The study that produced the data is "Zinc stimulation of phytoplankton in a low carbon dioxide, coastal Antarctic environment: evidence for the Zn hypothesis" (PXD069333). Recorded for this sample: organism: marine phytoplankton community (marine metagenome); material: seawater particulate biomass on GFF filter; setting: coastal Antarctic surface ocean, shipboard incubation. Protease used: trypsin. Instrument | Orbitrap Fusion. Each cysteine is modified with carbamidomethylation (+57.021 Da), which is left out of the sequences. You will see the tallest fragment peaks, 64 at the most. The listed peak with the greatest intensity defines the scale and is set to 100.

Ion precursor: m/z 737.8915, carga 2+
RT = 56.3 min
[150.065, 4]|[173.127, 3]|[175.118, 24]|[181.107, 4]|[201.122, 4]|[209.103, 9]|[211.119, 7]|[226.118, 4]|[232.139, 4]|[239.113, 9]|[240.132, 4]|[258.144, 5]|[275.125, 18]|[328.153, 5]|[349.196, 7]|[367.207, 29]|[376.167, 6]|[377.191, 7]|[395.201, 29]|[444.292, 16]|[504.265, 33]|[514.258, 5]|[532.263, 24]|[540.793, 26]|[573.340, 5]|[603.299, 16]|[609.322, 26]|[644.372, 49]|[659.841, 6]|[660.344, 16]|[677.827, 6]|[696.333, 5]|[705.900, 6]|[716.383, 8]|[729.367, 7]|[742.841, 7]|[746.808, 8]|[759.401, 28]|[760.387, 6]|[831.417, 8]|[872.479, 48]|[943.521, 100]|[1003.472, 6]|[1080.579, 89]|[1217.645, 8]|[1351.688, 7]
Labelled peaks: y1 (175.118), y2 (232.139), y4 (444.292), y5 (573.340), y6 (644.372), y7 (759.401), y8 (872.479), y9 (943.521), y10 (1080.579), y10++ (540.793), y11 (1217.645), y11++ (609.322), y12++ (659.841), b3 (258.144), b4 (395.201), b5 (532.263), b6 (603.299), b7 (716.383), b8 (831.417), b3-H2O (240.132), b4-H2O (377.191), b5-H2O (514.258), a4 (367.207), a5 (504.265), prec-NH3++ (729.367), internal VT-CO (173.127), internal HA-CO (181.107), internal VT (201.122), internal HA (209.103), internal TH-CO (211.119), internal TH (239.113), internal HH (275.125)
Call: GVTHHAIDAEVLGR
Est. probability: 99%
Mods: none
Molecular formula: C63H103N21O20
Theoretical neutral mass: 1473.7688 Da
Intensity explained: 88%
Bond coverage: 11 of 13
Precursor neutral mass: 1473.768 Da
Order not shown by the fragments: G1-V2, V11-L12